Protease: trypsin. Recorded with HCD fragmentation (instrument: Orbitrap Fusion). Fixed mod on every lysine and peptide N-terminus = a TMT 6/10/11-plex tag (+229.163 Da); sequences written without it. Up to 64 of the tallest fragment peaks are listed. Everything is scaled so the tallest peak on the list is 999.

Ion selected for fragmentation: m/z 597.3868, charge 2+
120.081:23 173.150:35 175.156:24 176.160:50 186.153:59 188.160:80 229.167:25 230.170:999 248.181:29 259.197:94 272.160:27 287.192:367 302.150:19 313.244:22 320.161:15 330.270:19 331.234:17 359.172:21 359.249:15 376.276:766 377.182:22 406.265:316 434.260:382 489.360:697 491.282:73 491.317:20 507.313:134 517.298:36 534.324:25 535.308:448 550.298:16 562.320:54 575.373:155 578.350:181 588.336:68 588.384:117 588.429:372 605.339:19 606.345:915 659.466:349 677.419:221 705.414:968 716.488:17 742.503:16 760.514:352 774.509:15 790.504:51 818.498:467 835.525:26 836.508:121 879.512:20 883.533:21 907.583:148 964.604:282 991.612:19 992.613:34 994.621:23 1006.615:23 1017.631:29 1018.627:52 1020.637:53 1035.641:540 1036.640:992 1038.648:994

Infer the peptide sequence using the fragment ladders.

Neutral precursor mass: 1192.759 Da, from m/z 597.3868 at charge 2+.

The y ladder begins at 19.018 (water plus a proton) and is read from the C-terminus:
y1 376.276: +357.258 = K(+229.16)
y2 489.360: +113.084 = L/I
y3 588.429: +99.069 = V
y4 659.466: +71.037 = A
y5 760.514: +101.048 = T
y6 907.583: +147.069 = F
Mass difference, last y ion to MH+: 286.18 = G with the terminal +229.16

b-ion ladder, read starting at the N-terminus, from a single proton (1.007):
b1 287.192: +286.185 = G with the terminal +229.16
b2 434.260: +147.068 = F
b3 535.308: +101.048 = T
b4 606.345: +71.037 = A
b5 705.414: +99.069 = V
b6 818.498: +113.084 = L/I
How far from the last b ion to MH+ minus water? 357.26 = K(+229.16)

The matching sequence is GFTAVLK, which has a calculated mass of 1192.759 Da. These steps cannot tell L from I.

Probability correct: 99%
Fragment assignments:
120.081 → immonium F
230.170 → intact tag
259.197 → a1
272.160 → TAV internal
287.192 → b1
302.150 → FTA-H2O internal
320.161 → FTA internal
359.249 → y1-NH3
376.276 → y1
406.265 → a2
434.260 → b2
489.360 → y2
507.313 → a3
517.298 → b3-H2O
535.308 → b3
578.350 → a4
588.336 → b4-H2O
588.384 → p-H2O²⁺
588.429 → y3
606.345 → b4
659.466 → y4
677.419 → a5
705.414 → b5
742.503 → y5-H2O
760.514 → y5
790.504 → a6
818.498 → b6
907.583 → y6